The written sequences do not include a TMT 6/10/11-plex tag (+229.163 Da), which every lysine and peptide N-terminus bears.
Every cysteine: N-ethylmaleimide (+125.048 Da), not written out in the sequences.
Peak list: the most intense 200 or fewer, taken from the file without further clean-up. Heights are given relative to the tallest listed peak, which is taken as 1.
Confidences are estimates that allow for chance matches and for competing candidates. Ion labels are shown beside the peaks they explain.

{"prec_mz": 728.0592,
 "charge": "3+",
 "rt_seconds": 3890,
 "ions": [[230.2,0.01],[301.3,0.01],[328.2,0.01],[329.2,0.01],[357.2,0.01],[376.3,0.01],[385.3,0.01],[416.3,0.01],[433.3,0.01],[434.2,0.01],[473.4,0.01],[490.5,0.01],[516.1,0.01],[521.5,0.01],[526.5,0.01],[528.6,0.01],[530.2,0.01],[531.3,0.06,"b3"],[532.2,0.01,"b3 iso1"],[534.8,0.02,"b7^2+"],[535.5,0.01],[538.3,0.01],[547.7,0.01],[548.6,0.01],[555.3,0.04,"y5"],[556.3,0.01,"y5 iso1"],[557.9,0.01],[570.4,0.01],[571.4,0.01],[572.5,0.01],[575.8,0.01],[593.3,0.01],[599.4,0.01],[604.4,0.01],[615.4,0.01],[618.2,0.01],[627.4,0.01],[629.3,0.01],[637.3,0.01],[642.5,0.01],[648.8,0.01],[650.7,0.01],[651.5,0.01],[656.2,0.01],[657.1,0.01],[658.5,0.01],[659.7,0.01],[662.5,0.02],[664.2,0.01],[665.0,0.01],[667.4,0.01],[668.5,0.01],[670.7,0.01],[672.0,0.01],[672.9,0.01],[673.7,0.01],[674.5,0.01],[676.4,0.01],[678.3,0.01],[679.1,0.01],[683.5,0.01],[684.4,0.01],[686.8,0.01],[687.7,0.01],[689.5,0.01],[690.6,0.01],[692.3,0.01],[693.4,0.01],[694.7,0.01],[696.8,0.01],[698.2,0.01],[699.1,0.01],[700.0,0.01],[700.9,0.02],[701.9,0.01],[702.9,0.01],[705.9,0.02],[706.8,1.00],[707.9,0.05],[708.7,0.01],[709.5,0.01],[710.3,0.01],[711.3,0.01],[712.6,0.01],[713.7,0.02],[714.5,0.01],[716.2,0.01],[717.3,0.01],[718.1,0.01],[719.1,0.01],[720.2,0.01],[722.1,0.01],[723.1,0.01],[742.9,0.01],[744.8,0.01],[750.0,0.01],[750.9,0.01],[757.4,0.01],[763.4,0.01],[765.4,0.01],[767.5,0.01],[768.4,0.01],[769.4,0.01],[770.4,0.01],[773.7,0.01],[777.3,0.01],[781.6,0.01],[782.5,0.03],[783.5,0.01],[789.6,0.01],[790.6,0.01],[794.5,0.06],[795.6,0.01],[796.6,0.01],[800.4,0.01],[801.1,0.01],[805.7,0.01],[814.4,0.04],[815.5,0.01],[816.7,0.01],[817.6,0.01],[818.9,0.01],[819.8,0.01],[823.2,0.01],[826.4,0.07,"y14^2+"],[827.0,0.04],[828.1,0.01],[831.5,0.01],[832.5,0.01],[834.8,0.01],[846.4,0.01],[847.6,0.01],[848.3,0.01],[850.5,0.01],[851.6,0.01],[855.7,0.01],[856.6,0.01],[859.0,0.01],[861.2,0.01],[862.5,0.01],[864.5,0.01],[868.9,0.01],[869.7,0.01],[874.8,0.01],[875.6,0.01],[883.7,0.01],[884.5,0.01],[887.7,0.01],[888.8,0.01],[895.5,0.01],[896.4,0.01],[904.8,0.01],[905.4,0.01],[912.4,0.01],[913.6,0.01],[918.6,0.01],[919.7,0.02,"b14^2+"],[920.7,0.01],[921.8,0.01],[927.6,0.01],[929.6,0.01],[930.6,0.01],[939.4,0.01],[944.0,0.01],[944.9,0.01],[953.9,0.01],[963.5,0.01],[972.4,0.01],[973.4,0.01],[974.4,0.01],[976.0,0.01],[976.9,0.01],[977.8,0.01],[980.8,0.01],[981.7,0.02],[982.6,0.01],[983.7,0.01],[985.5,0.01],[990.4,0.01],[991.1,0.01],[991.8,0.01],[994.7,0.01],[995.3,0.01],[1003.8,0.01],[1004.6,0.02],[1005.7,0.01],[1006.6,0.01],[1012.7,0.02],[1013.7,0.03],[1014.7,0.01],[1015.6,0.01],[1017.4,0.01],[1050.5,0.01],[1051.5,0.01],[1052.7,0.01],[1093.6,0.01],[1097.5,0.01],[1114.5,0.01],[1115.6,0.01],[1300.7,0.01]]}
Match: VSDSFFRPSVM[+15.9949]EPILGR
Estimated confidence: strong, 90%
Mods: oxidation on M11; Calculated mass: 2181.1455 Da; Error: +4.7 ppm; Bond coverage: 4 of 16; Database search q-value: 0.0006; Organism: Mus musculus; Neutral mass: 2181.156 Da; Order taken from the database: V1-D3, S4-R7, P8-E12, P13-I14, L15-R17

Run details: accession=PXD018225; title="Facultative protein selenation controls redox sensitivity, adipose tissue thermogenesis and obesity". Species of origin: Mus musculus. Digestion of the proteins employed trypsin. The peptide ions were fragmented by CID; the mass spectrometer was LTQ Orbitrap Velos. Fragment masses are of low resolution, good to about 0.5 m/z.